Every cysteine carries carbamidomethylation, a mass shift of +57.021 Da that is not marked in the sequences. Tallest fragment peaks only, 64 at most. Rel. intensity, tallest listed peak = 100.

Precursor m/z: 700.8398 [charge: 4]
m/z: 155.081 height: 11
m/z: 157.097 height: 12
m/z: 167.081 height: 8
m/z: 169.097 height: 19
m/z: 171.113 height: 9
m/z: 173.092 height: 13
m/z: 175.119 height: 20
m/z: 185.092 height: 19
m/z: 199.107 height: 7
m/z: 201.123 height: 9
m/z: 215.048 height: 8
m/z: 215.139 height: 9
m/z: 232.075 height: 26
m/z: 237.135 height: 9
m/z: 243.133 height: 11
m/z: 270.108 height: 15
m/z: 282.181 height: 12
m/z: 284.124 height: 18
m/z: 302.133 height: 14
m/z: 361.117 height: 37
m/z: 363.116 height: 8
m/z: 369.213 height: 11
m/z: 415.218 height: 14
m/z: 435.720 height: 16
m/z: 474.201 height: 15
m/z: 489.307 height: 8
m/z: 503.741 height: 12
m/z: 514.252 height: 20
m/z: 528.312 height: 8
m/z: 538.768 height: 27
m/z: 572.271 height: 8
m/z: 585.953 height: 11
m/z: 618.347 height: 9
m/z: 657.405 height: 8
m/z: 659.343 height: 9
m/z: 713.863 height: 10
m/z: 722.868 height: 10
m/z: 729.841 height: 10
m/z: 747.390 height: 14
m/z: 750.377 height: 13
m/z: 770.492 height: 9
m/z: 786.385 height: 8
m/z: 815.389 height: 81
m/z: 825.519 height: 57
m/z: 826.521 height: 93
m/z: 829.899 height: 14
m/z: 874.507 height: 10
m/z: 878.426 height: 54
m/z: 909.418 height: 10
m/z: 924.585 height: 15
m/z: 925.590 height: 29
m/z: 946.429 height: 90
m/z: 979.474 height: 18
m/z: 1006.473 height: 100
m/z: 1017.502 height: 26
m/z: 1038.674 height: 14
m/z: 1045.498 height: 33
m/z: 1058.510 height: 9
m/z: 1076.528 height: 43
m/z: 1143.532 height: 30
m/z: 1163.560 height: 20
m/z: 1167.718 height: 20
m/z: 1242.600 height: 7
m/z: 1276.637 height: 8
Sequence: VSIREDDMVPSITDVHPSANWFER
P(correct): 0.90
Alternative assignments: none in contention
Modifications: none
Formula: C122H186N34O40S
Theoretical neutral mass: 2799.3286 Da
Precursor error: +0.5 ppm
Share of listed intensity explained: 48%
Organism: Ruegeria pomeroyi
Neutral mass: 2799.330 Da
Matched peaks: 157.10 = internal-PS-CO | 167.08 = internal-PS-H2O | 169.10 = b2-H2O | 175.12 = y1 | 185.09 = internal-PS | 201.12 = internal-SI | 215.14 = internal-IT | 237.14 = internal-VH | 282.18 = b3-H2O | 503.74 = y8^2+ | 514.25 = b9-H2O^2+ | 572.27 = y9^2+ | 585.95 = y15^3+ | 729.84 = y12^2+ | 786.39 = y13^2+ | 815.39 = b7 | 829.90 = y14^2+ | 878.43 = y15^2+ | 909.42 = y7 | 946.43 = b8 | 1006.47 = y8 | 1017.50 = a9 | 1045.50 = b9 | 1143.53 = y9 | 1242.60 = y10
Another precursor seems to contribute: ATEILMPALSPTMEEGTLAK (3+), giving 173.09 = b2 | 302.13 = b3 | 415.22 = b4 | 618.35 = y6 | 659.34 = b6 | 747.39 = y7 | 979.47 = y9 | 1076.53 = y10 | 1163.56 = y11 | 1276.64 = y12

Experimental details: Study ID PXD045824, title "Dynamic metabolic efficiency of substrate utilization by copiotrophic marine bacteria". The study covers Alteromonas macleodii and Ruegeria pomeroyi DSS-3. Experimental condition: strain: DSS-3; material: cells; medium: glucose + acetate. Enzymatic digestion was performed using trypsin. Measurements were performed with Orbitrap Fusion as the instrument.